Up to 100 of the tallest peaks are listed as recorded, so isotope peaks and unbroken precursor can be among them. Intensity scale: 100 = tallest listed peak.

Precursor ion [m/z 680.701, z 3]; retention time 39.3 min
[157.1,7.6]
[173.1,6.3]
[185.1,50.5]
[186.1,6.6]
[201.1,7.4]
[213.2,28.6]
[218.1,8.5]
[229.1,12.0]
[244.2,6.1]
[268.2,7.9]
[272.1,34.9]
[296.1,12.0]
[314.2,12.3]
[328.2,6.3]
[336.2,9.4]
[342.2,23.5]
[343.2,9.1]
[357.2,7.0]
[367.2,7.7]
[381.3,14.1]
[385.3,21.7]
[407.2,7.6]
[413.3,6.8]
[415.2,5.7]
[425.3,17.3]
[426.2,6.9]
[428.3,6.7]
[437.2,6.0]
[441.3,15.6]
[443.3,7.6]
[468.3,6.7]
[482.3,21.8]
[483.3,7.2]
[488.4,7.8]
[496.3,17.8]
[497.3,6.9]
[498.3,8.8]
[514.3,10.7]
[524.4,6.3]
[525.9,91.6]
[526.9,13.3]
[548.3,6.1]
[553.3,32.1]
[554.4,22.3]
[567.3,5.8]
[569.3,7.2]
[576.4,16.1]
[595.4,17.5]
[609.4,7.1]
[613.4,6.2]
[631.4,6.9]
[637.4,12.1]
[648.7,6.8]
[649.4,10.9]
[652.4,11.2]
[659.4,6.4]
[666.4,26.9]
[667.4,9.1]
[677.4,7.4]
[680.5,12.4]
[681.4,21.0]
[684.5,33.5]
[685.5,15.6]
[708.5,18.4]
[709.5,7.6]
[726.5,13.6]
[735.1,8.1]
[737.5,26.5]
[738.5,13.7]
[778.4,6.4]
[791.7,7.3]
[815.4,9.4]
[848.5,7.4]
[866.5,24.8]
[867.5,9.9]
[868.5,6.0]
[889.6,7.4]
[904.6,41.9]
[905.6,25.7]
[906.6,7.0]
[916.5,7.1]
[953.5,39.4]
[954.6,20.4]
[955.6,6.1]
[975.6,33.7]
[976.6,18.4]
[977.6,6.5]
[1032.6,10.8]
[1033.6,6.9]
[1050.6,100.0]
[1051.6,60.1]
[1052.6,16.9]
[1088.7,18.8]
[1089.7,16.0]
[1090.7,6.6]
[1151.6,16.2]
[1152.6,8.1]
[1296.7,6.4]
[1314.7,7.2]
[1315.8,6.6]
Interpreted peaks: a2+ at 185.1, y2-NH3+ at 201.1, b2+ at 213.2, y2+ at 218.1, a3+ at 314.2, b3+ at 342.2, y3+ at 381.3, a4+ at 413.3, b4+ at 441.3, y9-H2O++ at 468.3, y4+ at 482.3, y4+ isotope at 483.3, y10++ at 525.9, y5+ at 553.3, y11++ at 576.4, b6-H2O+ at 637.4, b12++ at 652.4, y6+ at 666.4, y6+ isotope at 667.4, y13-H2O++ at 684.5, b7-H2O+ at 708.5, b7-H2O+ isotope at 709.5, b7+ at 726.5, y14-H2O++ at 735.1, y7+ at 737.5, y7+ isotope at 738.5, y8-H2O+ at 848.5, y8+ at 866.5, y8+ isotope at 867.5, b8+ at 889.6, y9+ at 953.5, y9+ isotope at 954.6, y10-H2O+ at 1032.6, y10+ at 1050.6, y10+ isotope at 1051.6, y11+ at 1151.6, y11+ isotope at 1152.6, y12-H2O+ at 1296.7, y12+ at 1314.7, y12+ isotope at 1315.8
ID: LVEVLTAYTPSEALATYAK (99%)
Mods: none
Molecular formula: C94H150N20O30
Bonds covered: 14 of 18
Stretches of unproven order: L1-V2, L5-A7, A18-K19

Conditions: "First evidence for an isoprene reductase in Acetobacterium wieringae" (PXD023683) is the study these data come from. Protein cleavage by trypsin. The mass spectrometer used was Orbitrap Fusion Lumos, with HCD as the fragmentation method. Fragment tolerance: 0.5 m/z.